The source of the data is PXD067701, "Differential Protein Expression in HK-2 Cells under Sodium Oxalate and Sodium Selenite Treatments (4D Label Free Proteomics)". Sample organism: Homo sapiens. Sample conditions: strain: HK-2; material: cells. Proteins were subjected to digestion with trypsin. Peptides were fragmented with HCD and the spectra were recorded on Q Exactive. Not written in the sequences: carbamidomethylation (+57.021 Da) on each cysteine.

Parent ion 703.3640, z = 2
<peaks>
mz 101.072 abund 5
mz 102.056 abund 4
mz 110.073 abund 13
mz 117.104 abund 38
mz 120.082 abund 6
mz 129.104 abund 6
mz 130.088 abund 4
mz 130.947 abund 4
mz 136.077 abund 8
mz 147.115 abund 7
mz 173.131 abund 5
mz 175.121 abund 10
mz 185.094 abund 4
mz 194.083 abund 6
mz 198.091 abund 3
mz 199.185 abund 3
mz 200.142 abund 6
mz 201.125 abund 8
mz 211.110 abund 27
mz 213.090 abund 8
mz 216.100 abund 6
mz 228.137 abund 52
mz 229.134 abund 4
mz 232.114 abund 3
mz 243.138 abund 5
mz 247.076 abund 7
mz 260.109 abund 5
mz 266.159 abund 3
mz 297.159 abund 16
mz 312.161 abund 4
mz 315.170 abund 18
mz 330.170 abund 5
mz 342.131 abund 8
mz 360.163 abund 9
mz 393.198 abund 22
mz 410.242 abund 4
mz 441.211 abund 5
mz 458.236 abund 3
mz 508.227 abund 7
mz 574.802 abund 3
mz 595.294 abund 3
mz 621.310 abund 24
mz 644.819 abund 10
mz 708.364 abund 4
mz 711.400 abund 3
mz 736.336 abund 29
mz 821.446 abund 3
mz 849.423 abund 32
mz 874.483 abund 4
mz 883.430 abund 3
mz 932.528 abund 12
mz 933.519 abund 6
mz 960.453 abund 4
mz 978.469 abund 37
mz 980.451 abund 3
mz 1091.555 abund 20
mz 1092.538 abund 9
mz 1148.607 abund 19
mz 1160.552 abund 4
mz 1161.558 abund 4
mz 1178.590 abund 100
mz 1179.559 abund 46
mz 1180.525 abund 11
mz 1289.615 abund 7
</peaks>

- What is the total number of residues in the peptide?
  A total of 12 residues.

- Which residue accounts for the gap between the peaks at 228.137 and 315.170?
  Gap: 87.033 | Match: serine (S) | Residue mass: 87.032

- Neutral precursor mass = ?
  1404.713 Da, obtained as 2 × (m/z − 1.00728).

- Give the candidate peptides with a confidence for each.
  VQSLEIDLDSMR (confidence 99%)

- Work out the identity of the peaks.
  101.072 Q immonium, 102.056 E immonium, 173.131 int SL-CO, 175.121 y1, 198.091 int QS-H2O, 200.142 a2, 201.125 int SL, 211.110 b2-NH3, 216.100 int QS, 228.137 b2, 243.138 int LE, 297.159 b3-H2O, 312.161 int SLE-H2O, 315.170 b3, 330.170 int SLE, 360.163 y6-NH3++, 393.198 y3, 410.242 b4-H2O, 508.227 y4, 621.310 y5, 644.819 y11-H2O++, 736.336 y6, 849.423 y7, 960.453 y8-H2O, 978.469 y8, 1091.555 y9, 1161.558 y10-NH3, 1178.590 y10, 1289.615 y11-NH3

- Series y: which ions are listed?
  y1, y3, y4, y5, y6, y7, y8, y9 and y10.